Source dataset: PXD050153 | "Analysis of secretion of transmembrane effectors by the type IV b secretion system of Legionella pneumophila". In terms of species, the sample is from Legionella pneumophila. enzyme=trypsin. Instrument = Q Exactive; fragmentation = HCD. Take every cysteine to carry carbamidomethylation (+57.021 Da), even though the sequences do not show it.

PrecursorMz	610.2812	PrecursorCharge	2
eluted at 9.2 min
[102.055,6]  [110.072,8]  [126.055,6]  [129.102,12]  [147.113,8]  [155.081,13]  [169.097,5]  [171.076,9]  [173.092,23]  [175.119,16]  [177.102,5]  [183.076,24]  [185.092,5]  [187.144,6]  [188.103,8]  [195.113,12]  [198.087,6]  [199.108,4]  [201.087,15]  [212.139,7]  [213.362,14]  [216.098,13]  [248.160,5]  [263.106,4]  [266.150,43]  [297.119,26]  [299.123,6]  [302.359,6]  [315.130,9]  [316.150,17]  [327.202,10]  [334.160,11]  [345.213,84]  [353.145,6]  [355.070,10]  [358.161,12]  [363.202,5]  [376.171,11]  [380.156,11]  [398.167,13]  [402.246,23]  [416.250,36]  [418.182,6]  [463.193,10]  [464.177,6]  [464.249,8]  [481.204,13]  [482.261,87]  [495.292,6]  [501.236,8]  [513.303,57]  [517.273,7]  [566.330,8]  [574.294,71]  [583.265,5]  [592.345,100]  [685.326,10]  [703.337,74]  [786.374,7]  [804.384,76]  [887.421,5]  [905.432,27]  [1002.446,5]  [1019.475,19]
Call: EANTTEGDNIR - high
PTMs: none; Formula: C47H78N16O22; Calculated mass: 1218.5477 Da; Source protein: Coiled coil domain protein (lpg1836, Q5ZUG2); Residues whose order the peaks leave open: E1-A2, N9-I10
Explained peaks:
175.119,y(1)
402.246,y(3)
517.273,y(4)
574.294,y(5)
703.337,y(6)
804.384,y(7)
905.432,y(8)
1019.475,y(9)
201.087,b(2)
315.130,b(3)
685.326,y(6)-H2O
786.374,y(7)-H2O
887.421,y(8)-H2O
1002.446,y(9)-NH3
501.236,y(9)-H2O²⁺
183.076,b(2)-H2O
297.119,b(3)-H2O
398.167,b(4)-H2O
102.055,a(1)
173.092,a(2)